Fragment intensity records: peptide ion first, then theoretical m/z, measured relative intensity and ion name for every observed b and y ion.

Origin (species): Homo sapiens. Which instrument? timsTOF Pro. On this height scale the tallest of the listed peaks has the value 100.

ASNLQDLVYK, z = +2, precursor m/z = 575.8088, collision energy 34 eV
(273.119 95%) b3
(310.176 79%) y2
(409.245 91%) y3
(522.329 50%) y4
(637.356 55%) y5
(742.373 47%) b7
(765.414 100%) y6
(878.498 7%) y7
(992.541 47%) y8
(1004.505 25%) b9
(1079.573 34%) y9

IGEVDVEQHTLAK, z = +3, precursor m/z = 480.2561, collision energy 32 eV
(432.282 50%) y4
(569.341 55%) y5
(663.338 69%) y12++
(697.399 54%) y6
(826.442 47%) y7
(925.510 100%) y8
(1040.537 20%) y9

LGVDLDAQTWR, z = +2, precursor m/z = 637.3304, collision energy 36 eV
(361.198 61%) y2
(385.208 63%) b4
(462.246 55%) y3
(590.305 79%) y4
(661.342 100%) y5
(776.369 65%) y6
(889.453 83%) y7
(1004.480 49%) y8
(1103.548 25%) y9
(1160.569 47%) y10

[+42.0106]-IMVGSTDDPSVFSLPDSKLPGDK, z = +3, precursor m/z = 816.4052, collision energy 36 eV
(744.425 86%) y7
(859.452 60%) y8
(1065.027 52%) b20++
(1144.519 100%) b11

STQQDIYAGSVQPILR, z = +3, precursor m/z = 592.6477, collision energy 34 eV
(498.340 100%) y4
(626.398 59%) y5
(673.315 33%) b6
(725.467 55%) y6
(812.499 28%) y7
(869.520 44%) y8
(907.416 54%) b8
(940.557 39%) y9

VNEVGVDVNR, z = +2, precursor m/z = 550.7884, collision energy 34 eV
(214.119 33%) b2
(289.162 12%) y2
(343.161 25%) b3
(388.230 17%) y3
(503.257 38%) y4
(602.326 7%) y5
(659.347 100%) y6
(758.416 51%) y7
(887.458 15%) y8
(1001.501 16%) y9